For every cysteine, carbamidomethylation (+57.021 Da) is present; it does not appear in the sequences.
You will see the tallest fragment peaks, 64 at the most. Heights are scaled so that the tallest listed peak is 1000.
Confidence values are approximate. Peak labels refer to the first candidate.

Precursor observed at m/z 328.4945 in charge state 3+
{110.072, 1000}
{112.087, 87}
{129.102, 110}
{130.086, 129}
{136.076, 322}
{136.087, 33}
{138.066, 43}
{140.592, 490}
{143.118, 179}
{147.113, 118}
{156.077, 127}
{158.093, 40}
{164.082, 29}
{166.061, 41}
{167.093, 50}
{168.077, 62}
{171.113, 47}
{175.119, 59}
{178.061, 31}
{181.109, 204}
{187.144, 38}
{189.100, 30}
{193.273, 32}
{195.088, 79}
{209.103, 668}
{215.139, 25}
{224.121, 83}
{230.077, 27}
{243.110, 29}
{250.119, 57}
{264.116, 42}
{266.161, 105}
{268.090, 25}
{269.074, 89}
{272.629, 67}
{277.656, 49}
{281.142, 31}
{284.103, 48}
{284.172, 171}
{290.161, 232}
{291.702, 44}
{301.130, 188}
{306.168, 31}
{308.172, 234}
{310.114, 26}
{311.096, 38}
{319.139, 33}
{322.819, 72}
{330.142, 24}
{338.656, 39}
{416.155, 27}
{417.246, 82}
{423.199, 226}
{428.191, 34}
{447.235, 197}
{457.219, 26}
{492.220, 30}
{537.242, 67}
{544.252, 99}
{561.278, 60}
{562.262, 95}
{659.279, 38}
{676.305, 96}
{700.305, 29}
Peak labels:
* 110.07 = immonium H
* 209.10 = b2+
* 136.08 = immonium Y
* 308.17 = b3+
* 290.16 = b3-H2O+
* 423.20 = b4+
* 181.11 = a2+
* 447.24 = y3+
* 301.13 = internal YH
* 143.12 = internal AV-CO
* 284.17 = y2+
* 130.09 = y1-NH3+
* 147.11 = y1+
* 129.10 = y1-H2O+
* 266.16 = y2-H2O+
* 544.25 = y4-NH3+
* 676.31 = y5+
* 224.12 = y3++
* 322.82 = p-NH3+++
* 272.63 = y4-NH3++
* 537.24 = b5+
* 561.28 = y4+
* 171.11 = internal AV
* 338.66 = y5++
* 659.28 = y5-NH3+
* 281.14 = y4++
* 700.31 = b6+
* 230.08 = internal N(+0.98)N
* 330.14 = y5-NH3++
Best hit: HAVN(+0.98)NYHK 95%
Chemical formula: C43H62N14O13
Intensity explained: 70%
Bond coverage: 6 of 7
Protein match: Apolipoprotein B-100 (APOB, P04114)
Protein's organism: Homo sapiens

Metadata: The sample originates from Homo sapiens. Experimental condition: material: blood plasma. The data were collected using HCD fragmentation.